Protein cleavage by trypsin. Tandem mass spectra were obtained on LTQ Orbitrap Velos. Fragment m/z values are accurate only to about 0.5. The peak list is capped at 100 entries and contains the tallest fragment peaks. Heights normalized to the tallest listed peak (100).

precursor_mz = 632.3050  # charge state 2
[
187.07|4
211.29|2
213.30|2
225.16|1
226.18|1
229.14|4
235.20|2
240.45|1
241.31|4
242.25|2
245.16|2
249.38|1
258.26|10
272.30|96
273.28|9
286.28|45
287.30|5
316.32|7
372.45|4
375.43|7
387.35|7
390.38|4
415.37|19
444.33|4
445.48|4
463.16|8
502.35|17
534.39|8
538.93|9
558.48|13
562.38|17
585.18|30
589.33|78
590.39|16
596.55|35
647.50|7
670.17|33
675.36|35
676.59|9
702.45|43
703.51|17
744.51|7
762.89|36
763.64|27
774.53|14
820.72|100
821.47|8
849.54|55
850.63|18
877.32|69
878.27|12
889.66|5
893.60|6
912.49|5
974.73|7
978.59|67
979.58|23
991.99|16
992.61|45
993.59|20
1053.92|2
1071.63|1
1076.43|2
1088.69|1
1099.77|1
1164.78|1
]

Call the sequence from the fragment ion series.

Precursor m/z 632.3050 at 2+ works out to 1262.595 Da neutral mass.

y series, C-terminal residue first, counted from water plus a proton (19.018):
y2 272.30: +253.28 = a gap that fits P + R (order open)
y4 502.35: +230.05 = a gap that fits D + D, or E + T, or M + V (order open)
y5 589.33: +86.98 = S
y6 702.45: +113.12 = L/I
y7 849.54: +147.09 = F
y8 978.59: +129.05 = E
Gap from the last y ion to MH+: 285.01 = a gap that fits E + R, or V + W (order open)

b series | from N-terminus | start H+ (1.007):
b2 286.28: +285.27 = a gap that fits E + R, or V + W (order open)
b3 415.37: +129.09 = E
b4 562.38: +147.01 = F
b5 675.36: +112.98 = L/I
b(n) 992.61: +317.25 = a gap that fits M + W (order open)
Gap from the last b ion to MH+ - H2O: 252.98 = a gap that fits P + R (order open)

That gives (285.27 Da)EFLS(230.05 Da)(253.28 Da); these steps do not settle the rest. Read L as L or I.

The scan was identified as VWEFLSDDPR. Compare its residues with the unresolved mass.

VW weighs 285.148, for the gap of 285.27.
DD weighs 230.054, for the gap of 230.05.
PR weighs 253.154, for the gap of 253.28.
The whole peptide comes to 1262.593 Da, against 1262.595 measured.

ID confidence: 99%
What each peak is: 258.26 a2, 272.30 y2, 286.28 b2, 415.37 b3, 502.35 y4, 534.39 a4, 562.38 b4, 589.33 y5, 590.39 y5 isotope, 647.50 a5, 675.36 b5, 702.45 y6, 703.51 y6 isotope, 744.51 b6-H2O, 849.54 y7, 850.63 y7 isotope, 978.59 y8, 979.58 y8 isotope, 992.61 b8, 993.59 b8 isotope, 1071.63 b9-H2O